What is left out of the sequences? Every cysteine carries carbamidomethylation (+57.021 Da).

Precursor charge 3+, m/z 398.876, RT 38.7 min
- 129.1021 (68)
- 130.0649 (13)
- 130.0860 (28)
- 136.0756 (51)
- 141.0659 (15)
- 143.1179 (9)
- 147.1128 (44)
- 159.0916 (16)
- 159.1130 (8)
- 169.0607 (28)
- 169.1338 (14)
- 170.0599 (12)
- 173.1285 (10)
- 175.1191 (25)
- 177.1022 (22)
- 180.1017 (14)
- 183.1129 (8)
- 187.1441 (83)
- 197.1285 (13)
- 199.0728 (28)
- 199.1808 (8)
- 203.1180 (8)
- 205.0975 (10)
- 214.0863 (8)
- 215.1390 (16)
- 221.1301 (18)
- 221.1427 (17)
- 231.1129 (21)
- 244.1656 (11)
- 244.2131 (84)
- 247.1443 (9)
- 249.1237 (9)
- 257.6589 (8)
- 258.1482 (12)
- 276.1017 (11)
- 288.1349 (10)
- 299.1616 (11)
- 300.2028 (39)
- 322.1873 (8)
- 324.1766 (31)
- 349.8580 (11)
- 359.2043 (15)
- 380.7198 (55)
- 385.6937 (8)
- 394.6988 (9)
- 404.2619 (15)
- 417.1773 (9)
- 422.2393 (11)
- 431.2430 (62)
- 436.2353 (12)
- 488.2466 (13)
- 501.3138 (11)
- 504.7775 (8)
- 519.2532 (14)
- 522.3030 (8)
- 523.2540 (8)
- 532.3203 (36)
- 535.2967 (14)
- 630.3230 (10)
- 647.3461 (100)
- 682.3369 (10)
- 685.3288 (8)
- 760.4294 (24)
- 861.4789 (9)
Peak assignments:
* 147.1128 = y1 +K
* 404.2619 = y3 +TR
* 532.3203 = y4 +Q
* 647.3461 = y5 +D
* 324.1766 = y5++
* 760.4294 = y6 +L
* 380.7198 = y6++
* 861.4789 = y7 +T
* 431.2430 = y7++
* 504.7775 = y8++ +F
* 129.1021 = y1-H2O
* 130.0860 = y1-NH3
* 257.6589 = y4-H2O++
* 258.1482 = y4-NH3++
* 630.3230 = y5-NH3
* 422.2393 = y7-H2O++
* 169.0607 = b2-H2O
* 417.1773 = b4-H2O
Ranked matches:
1. EGFTLDQTRK	99%
Mods: none
Monoisotopic mass: 1193.6041 Da
Explained intensity: 42%
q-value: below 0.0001
Protein match: serine--tRNA ligase (EHI_092640, C4LV24)
Organism: Entamoeba histolytica

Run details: Sample source (organism): Entamoeba histolytica HM-1:IMSS. The study asks which proteins bind the Rho small GTPase EhRacM, a negative regulator of macropinocytosis in Entamoeba histolytica. HA-tagged EhRacM and an empty HA vector (mock) were expressed in trophozoites, crosslinked, and immunoprecipitated with anti-HA. Three independent co-IP pairs were analysed by shotgun proteomics. Conditions of this sample: strain: HM-1:IMSS; material: trophozoites; genotype: empty vector (pEhEx-HA mock); treatment: DSP crosslinking; medium: BIS medium; extract: anti-HA co-immunoprecipitation eluate. Proteins were subjected to digestion with trypsin. Spectra from Orbitrap Fusion Lumos.